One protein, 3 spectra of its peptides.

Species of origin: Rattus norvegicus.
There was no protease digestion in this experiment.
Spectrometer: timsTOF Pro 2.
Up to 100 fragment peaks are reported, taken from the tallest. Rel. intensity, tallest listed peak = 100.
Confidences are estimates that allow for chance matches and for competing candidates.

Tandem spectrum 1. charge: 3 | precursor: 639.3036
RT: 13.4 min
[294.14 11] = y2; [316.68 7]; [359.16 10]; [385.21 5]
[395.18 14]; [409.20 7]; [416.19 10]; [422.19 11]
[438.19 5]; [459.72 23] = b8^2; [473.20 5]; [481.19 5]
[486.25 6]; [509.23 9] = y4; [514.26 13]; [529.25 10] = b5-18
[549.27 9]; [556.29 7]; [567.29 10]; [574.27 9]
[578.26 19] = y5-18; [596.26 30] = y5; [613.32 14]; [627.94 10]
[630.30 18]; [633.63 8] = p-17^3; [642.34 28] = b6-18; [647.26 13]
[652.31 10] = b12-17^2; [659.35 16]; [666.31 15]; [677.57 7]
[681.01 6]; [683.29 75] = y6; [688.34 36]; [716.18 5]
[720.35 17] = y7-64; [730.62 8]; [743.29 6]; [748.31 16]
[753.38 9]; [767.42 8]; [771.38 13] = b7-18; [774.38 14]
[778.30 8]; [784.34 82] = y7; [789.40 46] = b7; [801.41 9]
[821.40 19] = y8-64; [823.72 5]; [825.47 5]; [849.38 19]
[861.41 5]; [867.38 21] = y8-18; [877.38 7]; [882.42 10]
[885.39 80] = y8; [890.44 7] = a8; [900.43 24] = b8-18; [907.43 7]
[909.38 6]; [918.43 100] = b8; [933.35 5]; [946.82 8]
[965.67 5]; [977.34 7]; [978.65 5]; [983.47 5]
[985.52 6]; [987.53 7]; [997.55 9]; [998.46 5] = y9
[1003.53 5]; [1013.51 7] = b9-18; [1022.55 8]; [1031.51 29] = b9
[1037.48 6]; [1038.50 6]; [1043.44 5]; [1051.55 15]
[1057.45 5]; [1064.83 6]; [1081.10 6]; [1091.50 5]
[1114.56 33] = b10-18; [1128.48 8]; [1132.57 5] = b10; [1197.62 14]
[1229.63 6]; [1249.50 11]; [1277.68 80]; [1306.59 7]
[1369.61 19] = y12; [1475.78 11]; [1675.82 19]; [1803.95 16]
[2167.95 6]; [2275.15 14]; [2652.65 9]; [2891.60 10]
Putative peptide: TEKSTIEEITTSSSQKM[Oxidation] (prob. 99%)

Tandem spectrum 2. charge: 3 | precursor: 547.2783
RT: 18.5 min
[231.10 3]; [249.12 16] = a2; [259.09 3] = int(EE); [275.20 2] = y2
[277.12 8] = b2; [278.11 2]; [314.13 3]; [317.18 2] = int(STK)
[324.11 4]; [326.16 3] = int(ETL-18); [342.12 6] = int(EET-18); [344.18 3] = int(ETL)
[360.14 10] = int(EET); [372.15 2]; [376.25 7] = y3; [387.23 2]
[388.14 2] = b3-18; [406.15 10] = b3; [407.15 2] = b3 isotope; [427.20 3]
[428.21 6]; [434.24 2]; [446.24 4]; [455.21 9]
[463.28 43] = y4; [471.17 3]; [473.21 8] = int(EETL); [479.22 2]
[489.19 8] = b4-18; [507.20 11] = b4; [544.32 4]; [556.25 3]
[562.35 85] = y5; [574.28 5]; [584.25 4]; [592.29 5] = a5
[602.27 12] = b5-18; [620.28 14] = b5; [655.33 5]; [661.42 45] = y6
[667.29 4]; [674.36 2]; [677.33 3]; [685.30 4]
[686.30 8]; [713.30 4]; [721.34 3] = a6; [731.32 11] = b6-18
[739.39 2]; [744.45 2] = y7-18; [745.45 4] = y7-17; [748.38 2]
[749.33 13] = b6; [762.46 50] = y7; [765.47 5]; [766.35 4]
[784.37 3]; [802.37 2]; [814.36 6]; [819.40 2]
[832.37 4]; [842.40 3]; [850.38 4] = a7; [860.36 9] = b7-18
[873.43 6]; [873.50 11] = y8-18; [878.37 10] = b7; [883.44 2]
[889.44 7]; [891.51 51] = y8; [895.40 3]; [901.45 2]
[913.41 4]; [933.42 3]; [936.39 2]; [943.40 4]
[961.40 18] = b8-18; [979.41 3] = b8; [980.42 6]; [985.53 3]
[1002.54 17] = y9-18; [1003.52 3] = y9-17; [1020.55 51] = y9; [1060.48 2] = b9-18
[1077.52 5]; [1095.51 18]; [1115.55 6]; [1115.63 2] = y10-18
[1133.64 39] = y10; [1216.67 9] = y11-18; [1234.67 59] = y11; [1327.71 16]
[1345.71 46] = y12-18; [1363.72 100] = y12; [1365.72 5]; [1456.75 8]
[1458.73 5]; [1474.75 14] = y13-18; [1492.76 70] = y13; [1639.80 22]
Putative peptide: FEETLEETVVSTKK (prob. 99%)

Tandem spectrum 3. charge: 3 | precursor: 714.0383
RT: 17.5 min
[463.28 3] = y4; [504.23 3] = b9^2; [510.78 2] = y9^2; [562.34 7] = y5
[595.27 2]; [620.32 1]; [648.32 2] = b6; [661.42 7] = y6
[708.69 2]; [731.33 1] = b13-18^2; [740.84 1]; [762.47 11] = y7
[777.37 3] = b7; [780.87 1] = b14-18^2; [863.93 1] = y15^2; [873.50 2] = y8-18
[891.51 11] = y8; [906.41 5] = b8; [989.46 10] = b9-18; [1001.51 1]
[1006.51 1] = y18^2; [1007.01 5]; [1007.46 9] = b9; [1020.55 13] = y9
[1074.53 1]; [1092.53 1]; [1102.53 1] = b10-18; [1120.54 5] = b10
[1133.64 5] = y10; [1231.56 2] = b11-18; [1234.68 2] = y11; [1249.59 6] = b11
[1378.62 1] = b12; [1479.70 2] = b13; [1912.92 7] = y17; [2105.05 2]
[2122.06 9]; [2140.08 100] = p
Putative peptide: KVGESFEETLEETVVSTKK (prob. 99%)

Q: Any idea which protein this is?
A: Alpha-internexin (Ina, P23565).

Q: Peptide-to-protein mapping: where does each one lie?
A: KVGESFEETLEETVVSTKK (470-488), FEETLEETVVSTKK (475-488), TEKSTIEEITTSSSQKM (489-505).

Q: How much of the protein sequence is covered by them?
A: 36 of 505 residues, which is 7%.